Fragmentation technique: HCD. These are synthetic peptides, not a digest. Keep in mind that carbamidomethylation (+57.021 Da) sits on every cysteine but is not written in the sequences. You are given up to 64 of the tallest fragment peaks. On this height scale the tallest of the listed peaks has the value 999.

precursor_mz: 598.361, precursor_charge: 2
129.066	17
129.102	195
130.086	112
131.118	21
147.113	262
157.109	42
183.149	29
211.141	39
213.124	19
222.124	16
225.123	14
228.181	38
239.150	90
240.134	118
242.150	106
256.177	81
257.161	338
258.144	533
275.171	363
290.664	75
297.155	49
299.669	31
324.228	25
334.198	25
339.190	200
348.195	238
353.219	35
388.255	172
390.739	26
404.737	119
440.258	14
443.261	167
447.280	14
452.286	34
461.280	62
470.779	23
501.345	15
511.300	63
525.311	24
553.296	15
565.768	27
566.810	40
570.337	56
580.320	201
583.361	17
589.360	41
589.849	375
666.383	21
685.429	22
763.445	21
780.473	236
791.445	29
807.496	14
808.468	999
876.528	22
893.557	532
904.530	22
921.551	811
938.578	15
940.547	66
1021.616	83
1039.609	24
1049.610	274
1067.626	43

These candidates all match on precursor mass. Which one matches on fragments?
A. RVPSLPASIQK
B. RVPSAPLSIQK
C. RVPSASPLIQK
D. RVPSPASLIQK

RVPSASPLIQK, choice C. Counting the matched b and y ions gives 14 for A, 16 for B, 19 for C and 16 for D.

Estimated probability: 99%
Peak identities: 808.468: b8; 921.551: b9; 258.144: y2-17; 893.557: a9; 589.849: precursor-17(2+); 275.171: y2; 257.161: y2-18; 1049.610: b10; 147.113: y1; 348.195: b7(2+); 780.473: a8; 580.320: b6-18; 339.190: b7-18(2+); 129.102: y1-18; 388.255: y3; 404.737: b8(2+); 130.086: y1-17; 242.150: internal-IQ; 239.150: b2-17; 1021.616: a10; 256.177: b2; 290.664: b6-18(2+); 940.547: y9; 511.300: b5; 461.280: b9(2+); 589.360: precursor-18(2+); 228.181: a2; 452.286: internal-PLIQ; 299.669: b6(2+); 791.445: b8-17; 324.228: internal-PLI; 1039.609: y10; 525.311: b10(2+); 470.779: y9(2+); 904.530: b9-17; 685.429: y6; 553.296: internal-PSASPL; 501.345: y4; 440.258: b4